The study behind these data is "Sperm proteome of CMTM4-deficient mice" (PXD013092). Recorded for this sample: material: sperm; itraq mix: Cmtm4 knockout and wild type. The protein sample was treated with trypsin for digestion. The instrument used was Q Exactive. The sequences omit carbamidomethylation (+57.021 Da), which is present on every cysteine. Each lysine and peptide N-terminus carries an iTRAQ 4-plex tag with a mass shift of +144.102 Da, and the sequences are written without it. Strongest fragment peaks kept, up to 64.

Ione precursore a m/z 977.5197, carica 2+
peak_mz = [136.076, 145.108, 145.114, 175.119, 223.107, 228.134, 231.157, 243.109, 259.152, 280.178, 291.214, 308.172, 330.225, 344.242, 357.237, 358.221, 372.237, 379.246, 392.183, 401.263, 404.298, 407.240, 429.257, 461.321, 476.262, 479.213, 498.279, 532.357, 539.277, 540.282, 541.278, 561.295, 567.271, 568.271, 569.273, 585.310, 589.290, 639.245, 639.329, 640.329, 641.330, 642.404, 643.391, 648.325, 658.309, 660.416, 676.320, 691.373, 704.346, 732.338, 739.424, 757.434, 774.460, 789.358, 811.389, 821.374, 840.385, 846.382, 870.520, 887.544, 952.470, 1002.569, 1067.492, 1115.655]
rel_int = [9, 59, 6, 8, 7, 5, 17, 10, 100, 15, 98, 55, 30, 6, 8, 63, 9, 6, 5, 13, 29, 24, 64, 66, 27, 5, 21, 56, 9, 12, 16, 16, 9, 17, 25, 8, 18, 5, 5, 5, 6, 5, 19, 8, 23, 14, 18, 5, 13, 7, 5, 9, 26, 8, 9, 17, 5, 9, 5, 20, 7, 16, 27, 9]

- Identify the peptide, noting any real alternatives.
  1. NVACSYLDINQAGLK | 0.99

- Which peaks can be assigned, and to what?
  * 136.076 = immonium Y
* 145.108 = tag ion
* 228.134 = internal IN
* 231.157 = a1
* 243.109 = internal NQ
* 259.152 = b1
* 291.214 = y1
* 330.225 = a2
* 358.221 = b2
* 392.183 = internal YLD
* 401.263 = a3
* 404.298 = y2
* 429.257 = b3
* 461.321 = y3
* 479.213 = internal SYLD
* 532.357 = y4
* 561.295 = a4
* 589.290 = b4
* 643.391 = y5-NH3
* 648.325 = a5
* 658.309 = b5-H2O
* 660.416 = y5
* 676.320 = b5
* 757.434 = y6-NH3
* 774.460 = y6
* 821.374 = b6-H2O
* 870.520 = y7-NH3
* 887.544 = y7
* 952.470 = b7
* 1002.569 = y8
* 1067.492 = b8
* 1115.655 = y9

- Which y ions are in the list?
  y1, y2, y3, y4, y5, y6, y7, y8 and y9.

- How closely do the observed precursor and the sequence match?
  Theoretical m/z = 977.5189, thus error = +0.8 ppm.

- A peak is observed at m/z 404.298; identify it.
  The signal at m/z 404.298 corresponds to y2, namely the last 2 residues (LK), charge 1+.

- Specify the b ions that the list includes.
  b1, b2, b3, b4, b5, b7 and b8.